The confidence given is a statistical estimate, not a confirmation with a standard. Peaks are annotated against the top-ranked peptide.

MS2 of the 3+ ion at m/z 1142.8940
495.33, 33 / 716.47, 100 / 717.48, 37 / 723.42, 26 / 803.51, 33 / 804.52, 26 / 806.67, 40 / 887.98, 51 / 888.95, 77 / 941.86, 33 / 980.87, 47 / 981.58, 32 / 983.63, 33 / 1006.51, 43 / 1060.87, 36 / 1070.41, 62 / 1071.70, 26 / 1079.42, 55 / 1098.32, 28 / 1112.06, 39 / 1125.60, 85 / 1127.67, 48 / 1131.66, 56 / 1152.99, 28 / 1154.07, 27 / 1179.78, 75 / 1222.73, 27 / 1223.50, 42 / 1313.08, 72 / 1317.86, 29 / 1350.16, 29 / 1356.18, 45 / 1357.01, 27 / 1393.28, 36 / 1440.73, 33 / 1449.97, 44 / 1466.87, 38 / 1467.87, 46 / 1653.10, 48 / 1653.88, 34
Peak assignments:
ion	m/z
y7	716.47
y8 +S	803.51
y16++	806.67
y17++ +Y	887.98
y22++	1222.73
b8	983.63
b12	1466.87
b22++	1313.08
b23++ +S	1356.18
b6-H2O	723.42
y7 M+1	717.48
Best match: YFAPDFEISPWIWYPGDIVEVVSGEGIGQR
Confidence: tentative, 60%
Other candidates: another sequence or form (tentative, 40%)

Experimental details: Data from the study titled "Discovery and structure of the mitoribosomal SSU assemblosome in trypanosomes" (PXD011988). Sample species: Trypanosoma brucei brucei TREU927. Sample conditions: strain: TREU927; material: affinity-purified mitoribosomal small subunit assembly intermediate. The peptides result from digestion with trypsin. Spectra from LTQ Orbitrap Elite. MS2 resolution: low (0.5 m/z tolerance).